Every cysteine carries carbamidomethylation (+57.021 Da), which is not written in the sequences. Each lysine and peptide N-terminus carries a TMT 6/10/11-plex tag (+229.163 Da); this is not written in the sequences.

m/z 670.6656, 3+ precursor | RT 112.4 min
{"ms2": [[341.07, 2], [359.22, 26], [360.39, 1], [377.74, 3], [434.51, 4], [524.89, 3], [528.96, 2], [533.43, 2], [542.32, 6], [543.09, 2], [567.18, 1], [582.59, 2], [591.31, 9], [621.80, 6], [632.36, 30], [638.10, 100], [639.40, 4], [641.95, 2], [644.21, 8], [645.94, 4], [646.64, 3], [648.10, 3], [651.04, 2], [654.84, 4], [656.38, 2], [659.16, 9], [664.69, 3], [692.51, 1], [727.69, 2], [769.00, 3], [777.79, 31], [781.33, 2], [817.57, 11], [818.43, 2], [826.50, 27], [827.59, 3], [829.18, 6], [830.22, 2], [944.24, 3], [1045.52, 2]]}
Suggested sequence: DALRS[Phospho]LTDLNQDPSR
Certainty: 98%
Modifications: phosphorylation on S5; Elemental formula: C77[13C]4H138N24[15N]O32P; Theoretical neutral mass: 2008.9782 Da; Error: -1.6 ppm; Share of listed intensity explained: 69%; Bond coverage: 4 of 14; Protein: Phospholipid phosphatase-related protein type 4 (Plppr4, Q7TME0); Location: 343-357; Taxon: Mus musculus; Neutral mass: 2008.975 Da; Order not fixed by the main ion series: D1-T7, L9-Q11, P13-R15
Interpreted peaks: 359.22 [y3], 829.18 [y7], 944.24 [y8], 591.31 [b8++], 769.00 [b11++], 826.50 [b12++], 341.07 [y3-H2O], 377.74 [b5-H3PO4++], 542.32 [b8-H3PO4++], 777.79 [b12-H3PO4++], 817.57 [b12-H2O++], 638.10 [precursor-H3PO4+++], 664.69 [precursor-H2O+++], 360.39 [y3 isotope], 830.22 [y7 isotope]

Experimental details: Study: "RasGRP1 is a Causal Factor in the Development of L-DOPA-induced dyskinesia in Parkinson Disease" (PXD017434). This sample is of Mus musculus origin. Recorded for this sample: material: striatum; treatment: L-DOPA; extract: phosphopeptide enrichment (Fe-NTA). Digestion was done with trypsin. Measured on Orbitrap Fusion (CID). Low-resolution MS/MS; allow 0.5 m/z on fragment masses.